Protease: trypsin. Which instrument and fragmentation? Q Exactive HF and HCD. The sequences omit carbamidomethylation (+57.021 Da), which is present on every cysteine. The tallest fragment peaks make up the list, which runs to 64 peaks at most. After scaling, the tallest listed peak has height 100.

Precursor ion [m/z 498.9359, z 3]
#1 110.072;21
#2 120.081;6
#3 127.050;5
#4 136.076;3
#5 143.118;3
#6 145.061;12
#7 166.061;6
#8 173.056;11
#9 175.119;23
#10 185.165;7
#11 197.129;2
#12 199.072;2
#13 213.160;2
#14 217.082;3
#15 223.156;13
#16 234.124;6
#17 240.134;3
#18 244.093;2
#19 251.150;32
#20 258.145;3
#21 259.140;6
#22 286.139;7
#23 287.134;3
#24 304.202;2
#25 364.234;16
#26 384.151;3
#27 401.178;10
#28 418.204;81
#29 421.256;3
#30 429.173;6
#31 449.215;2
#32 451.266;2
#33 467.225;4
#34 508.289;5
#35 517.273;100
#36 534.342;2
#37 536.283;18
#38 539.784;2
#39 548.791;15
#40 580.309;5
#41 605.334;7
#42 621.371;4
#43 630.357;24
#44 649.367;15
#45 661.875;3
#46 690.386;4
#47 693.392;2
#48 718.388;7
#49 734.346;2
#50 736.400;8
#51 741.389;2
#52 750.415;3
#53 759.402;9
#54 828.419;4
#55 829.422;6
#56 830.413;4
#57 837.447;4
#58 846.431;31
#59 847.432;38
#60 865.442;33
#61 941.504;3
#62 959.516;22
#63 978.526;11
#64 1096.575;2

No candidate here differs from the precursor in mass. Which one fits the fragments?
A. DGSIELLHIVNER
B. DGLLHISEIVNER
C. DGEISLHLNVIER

B - DGLLHISEIVNER. Looking at matched b and y ions, we get 10 for A, 20 for B and 7 for C.

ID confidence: 99%
What each peak is: {"110.072": "imm H", "145.061": "a2", "173.056": "b2", "175.119": "y1", "185.165": "internal IV-CO", "199.072": "internal SE-H2O", "213.160": "internal IV", "217.082": "internal SE", "223.156": "internal LH-CO", "244.093": "internal NE", "251.150": "internal LH", "258.145": "a3", "259.140": "y4^2", "286.139": "b3", "287.134": "y2-NH3", "364.234": "internal LLH", "401.178": "y3-NH3", "418.204": "y3", "421.256": "internal GLLH", "451.266": "internal LHIS", "467.225": "internal HISE", "508.289": "a5", "517.273": "y4", "536.283": "b5", "539.784": "y9-H2O^2", "548.791": "y9^2", "605.334": "y10^2", "621.371": "a6", "630.357": "y5", "649.367": "b6", "661.875": "y11^2", "690.386": "y12^2", "718.388": "b7-H2O", "736.400": "b7", "741.389": "y6-H2O", "759.402": "y6", "828.419": "y7-H2O", "837.447": "a8", "846.431": "y7", "847.432": "b8-H2O", "865.442": "b8", "941.504": "y8-H2O", "959.516": "y8", "978.526": "b9", "1096.575": "y9"}